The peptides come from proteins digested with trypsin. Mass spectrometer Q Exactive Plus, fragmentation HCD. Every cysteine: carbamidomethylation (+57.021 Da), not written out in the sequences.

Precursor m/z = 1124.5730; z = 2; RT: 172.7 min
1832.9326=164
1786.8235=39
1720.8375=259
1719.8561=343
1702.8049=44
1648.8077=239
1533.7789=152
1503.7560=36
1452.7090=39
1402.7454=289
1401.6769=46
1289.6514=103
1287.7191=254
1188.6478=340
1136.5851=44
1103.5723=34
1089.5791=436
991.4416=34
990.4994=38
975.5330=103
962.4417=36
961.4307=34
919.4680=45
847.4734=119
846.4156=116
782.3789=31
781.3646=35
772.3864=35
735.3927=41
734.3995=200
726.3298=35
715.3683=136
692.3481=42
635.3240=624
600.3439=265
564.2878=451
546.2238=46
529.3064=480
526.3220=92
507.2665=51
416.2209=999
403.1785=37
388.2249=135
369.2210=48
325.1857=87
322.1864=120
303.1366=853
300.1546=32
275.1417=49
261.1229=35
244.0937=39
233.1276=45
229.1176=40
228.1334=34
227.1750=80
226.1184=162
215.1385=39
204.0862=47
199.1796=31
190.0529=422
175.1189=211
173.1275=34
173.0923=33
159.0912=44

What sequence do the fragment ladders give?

The 2+ precursor at m/z 1124.5730 corresponds to a neutral mass of 2247.131 Da.

Beginning at water plus a proton (19.018), read the y ions from the C-terminus:
y1 175.1189: +156.1011 = R
y2 322.1864: +147.0675 = F
y4 507.2665: +185.0801 = a gap consistent with A + N, or G + Q
y5 564.2878: +57.0213 = G
y6 635.3240: +71.0362 = A
y7 734.3995: +99.0755 = V
y8 847.4734: +113.0739 = L/I
y9 975.5330: +128.0596 = Q
y10 1089.5791: +114.0461 = N
y11 1188.6478: +99.0687 = V
y12 1287.7191: +99.0713 = V
y13 1402.7454: +115.0263 = D
y14 1533.7789: +131.0335 = M
y15 1648.8077: +115.0288 = D
y16 1719.8561: +71.0484 = A
y17 1832.9326: +113.0765 = L/I
Final y -> MH+: 415.21 = residues left unassigned

b series, read from the N-terminus, starting from a proton (1.007):
b1 190.0529: +189.0456 = M(+15.99) with the terminal +42.01
b2 303.1366: +113.0837 = L/I
b3 416.2209: +113.0843 = L/I
b4 529.3064: +113.0855 = L/I
b5 600.3439: +71.0375 = A
b6 715.3683: +115.0244 = D
b7 846.4156: +131.0473 = M
b8 961.4307: +115.0151 = D
b? 1401.6769: +440.2462 = residues left unassigned

Result: (ac)-M(ox)LLLADMDVVNQLVAG{185.0801}FR, incomplete where a mass is shown. L is written for L/I.

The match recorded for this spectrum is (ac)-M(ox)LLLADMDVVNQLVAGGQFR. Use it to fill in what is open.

The gap of 185.0801 is GQ, calculated 185.080.
Total: 2247.139 Da calculated, 2247.131 Da from the precursor.

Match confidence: 99%
Peaks accounted for:
* 416.2209 = b(3)
* 303.1366 = b(2)
* 635.3240 = y(6)
* 529.3064 = b(4)
* 564.2878 = y(5)
* 1089.5791 = y(10)
* 190.0529 = b(1)
* 1719.8561 = y(16)
* 1188.6478 = y(11)
* 1402.7454 = y(13)
* 600.3439 = b(5)
* 1287.7191 = y(12)
* 1648.8077 = y(15)
* 175.1189 = y(1)
* 734.3995 = y(7)
* 1832.9326 = y(17)
* 1533.7789 = y(14)
* 715.3683 = b(6)
* 388.2249 = a(3)
* 322.1864 = y(2)
* 847.4734 = y(8)
* 846.4156 = b(7)
* 975.5330 = y(9)
* 227.1750 = internal LL
* 507.2665 = y(4)
* 275.1417 = a(2)
* 1401.6769 = b(12)
* 1702.8049 = y(16)-NH3
* 962.4417 = b(8) M+1
* 228.1334 = internal VAG
* 961.4307 = b(8)
* 300.1546 = internal LAD
* 199.1796 = internal LL-CO